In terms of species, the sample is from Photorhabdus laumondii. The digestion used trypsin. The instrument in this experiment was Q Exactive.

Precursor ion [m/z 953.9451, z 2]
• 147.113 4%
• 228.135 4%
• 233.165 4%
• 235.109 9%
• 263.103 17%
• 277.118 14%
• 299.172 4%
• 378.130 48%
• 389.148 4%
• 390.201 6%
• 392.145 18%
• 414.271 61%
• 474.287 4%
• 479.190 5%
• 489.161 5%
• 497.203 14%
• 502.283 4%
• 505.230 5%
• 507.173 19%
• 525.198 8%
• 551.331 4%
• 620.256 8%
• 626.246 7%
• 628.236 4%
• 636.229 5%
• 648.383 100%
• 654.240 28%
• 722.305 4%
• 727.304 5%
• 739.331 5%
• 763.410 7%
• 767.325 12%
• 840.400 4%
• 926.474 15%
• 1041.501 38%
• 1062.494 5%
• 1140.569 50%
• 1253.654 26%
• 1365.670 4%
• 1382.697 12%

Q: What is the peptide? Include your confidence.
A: {"FDDFEIVDYDPHPGIK": "99%"}

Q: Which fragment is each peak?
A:
y1: 147.113
a2: 235.109
b2: 263.103
int(FE): 277.118
b3: 378.130
int(FEI): 390.201
int(DFE): 392.145
y4: 414.271
a4: 497.203
int(PHPGI): 502.283
int(DFEI): 505.230
int(DDFE): 507.173
b4: 525.198
y5: 551.331
a5: 626.246
b5-H2O: 636.229
y6: 648.383
b5: 654.240
a6: 739.331
y7: 763.410
b6: 767.325
y8: 926.474
y9: 1041.501
y10: 1140.569
y11: 1253.654
y12-NH3: 1365.670
y12: 1382.697

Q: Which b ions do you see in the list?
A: b2, b3, b4, b5 and b6.

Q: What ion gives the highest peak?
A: Peak m/z 648.383 -> y6: the last 6 residues (PHPGIK), charge 1+.

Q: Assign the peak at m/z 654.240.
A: Identity of m/z 654.240: b5 - the first 5 residues (FDDFE), charge 1+.